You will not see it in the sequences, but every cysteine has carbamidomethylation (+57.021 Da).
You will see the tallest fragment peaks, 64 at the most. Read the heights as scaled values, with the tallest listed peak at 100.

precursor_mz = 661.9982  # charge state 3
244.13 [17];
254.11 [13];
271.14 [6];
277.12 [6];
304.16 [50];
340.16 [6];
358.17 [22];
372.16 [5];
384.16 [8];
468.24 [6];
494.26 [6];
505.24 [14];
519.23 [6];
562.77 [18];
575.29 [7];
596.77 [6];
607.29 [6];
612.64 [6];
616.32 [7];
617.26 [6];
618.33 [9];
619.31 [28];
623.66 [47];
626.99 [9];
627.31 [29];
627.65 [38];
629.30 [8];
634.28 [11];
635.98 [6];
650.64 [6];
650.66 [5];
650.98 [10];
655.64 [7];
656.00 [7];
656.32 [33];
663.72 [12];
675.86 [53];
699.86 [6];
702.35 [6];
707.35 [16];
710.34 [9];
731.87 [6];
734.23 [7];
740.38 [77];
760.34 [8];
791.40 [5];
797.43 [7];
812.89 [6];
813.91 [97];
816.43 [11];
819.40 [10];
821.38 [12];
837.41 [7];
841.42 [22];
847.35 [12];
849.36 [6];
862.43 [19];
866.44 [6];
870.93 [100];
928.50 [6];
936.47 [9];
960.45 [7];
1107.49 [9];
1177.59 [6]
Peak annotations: y2 +ER = 304.16, y4 +RD = 575.29, y9^2 = 562.77, y10^2 +I = 619.31, y11^2 +I = 675.86, y12^2 +E = 740.38, y13^2 +F = 813.91, y14^2 +N = 870.93, y15^3 +K = 623.66, b2 +DK = 244.13, b3 +N = 358.17, b4 +F = 505.24, y7-17 = 847.35, y8-17 = 960.45, y12-17^2 = 731.87, y14-17^2 = 862.43, b3-18 = 340.16, b5-17 = 617.26, p-18^3 = 656.00, p-17^3 = 656.32, internal-FE = 277.12
Top hit: DKNFEIIFISSDRDER, confident, 99%
Formula: C86H134N24O30 | Monoisotopic mass: 1982.9698 Da | Intensity explained: 61% | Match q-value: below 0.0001 | Measured neutral mass: 1982.973 Da

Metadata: The origin of the sample is Adineta vaga. The sample: material: whole animal soluble protein extract. The proteins were cleaved with trypsin. Note that the instrument was timsTOF Pro.